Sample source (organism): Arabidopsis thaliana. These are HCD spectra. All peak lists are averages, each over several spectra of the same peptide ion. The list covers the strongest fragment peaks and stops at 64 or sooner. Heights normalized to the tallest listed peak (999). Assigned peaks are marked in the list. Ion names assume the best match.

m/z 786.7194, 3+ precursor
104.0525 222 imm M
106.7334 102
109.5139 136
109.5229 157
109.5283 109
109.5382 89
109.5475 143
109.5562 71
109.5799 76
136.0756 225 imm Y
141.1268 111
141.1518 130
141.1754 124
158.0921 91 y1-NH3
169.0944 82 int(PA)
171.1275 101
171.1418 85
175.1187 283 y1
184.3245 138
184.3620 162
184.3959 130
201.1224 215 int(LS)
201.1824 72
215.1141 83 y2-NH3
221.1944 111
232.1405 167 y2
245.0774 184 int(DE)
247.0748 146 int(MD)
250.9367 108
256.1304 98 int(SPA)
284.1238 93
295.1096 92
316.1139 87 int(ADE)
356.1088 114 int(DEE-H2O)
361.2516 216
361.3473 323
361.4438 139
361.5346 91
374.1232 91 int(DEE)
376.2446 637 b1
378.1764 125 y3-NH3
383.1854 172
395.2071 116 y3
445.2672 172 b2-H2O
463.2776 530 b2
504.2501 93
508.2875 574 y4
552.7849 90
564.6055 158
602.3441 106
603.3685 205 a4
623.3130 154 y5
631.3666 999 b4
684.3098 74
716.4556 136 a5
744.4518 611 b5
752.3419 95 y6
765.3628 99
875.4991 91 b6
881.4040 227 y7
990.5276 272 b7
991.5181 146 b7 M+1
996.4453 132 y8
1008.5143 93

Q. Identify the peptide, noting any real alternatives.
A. [+304.2054]-ASPALMDLSTADEEDLYGR (secure)

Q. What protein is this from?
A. 26S proteasome regulatory subunit 6B homolog (RPT3, Q9SEI4), residues 15 to 33.

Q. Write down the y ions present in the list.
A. y1, y2, y3, y4, y5, y6, y7 and y8.